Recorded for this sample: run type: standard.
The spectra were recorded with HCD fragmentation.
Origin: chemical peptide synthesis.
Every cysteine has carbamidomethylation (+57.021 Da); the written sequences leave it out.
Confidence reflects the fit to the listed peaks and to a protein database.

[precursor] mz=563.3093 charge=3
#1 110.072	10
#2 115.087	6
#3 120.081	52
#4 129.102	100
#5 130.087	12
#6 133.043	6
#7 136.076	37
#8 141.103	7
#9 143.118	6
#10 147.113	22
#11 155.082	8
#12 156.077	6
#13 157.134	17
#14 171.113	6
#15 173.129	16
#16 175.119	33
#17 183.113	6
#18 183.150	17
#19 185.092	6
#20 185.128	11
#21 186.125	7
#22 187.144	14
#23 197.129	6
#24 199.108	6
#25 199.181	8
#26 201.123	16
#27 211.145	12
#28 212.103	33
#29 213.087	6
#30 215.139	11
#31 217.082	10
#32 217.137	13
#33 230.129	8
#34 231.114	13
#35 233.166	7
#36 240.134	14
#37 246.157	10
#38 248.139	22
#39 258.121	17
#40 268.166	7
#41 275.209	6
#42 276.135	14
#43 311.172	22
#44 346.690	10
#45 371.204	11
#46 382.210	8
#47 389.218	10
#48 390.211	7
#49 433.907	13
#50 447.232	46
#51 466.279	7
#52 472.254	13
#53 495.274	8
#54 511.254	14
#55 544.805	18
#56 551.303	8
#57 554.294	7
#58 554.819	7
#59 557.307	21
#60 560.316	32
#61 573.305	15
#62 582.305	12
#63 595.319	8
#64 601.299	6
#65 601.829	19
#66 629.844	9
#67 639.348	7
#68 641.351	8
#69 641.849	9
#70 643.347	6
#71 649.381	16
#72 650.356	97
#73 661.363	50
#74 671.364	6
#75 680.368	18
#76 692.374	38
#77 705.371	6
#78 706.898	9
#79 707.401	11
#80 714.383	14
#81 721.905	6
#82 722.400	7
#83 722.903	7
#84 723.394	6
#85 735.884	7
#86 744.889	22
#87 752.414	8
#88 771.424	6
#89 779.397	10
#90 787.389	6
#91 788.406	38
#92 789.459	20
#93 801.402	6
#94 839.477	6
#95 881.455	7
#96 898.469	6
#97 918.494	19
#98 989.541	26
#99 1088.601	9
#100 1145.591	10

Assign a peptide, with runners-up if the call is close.
QFIPNVAEKTLGASGR
P(correct): 0.99

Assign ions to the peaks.
650.356	y13++
120.081	F immonium
661.363	y7+
447.232	y5+
175.119	y1+
560.316	y6+
989.541	y10+
248.139	a2+
311.172	internal-PNV
557.307	p-H2O+++
789.459	y8+
601.829	y12++
918.494	y9+
544.805	y11++
258.121	b2-H2O+
276.135	b2+
511.254	internal-PNVAE
433.907	y13+++
472.254	internal-FIPN
582.305	b5-H2O+
707.401	y14++ isotope
371.204	b3-H2O+
389.218	b3+
1088.601	y11+
641.849	y13-NH3++
706.898	y14++
382.210	internal-PNVA
752.414	b7-H2O+
495.274	y10++
641.351	b12-NH3++
639.348	internal-PNVAEK
881.455	b8-H2O+
390.211	y4+
643.347	y7-H2O+
771.424	y15-H2O++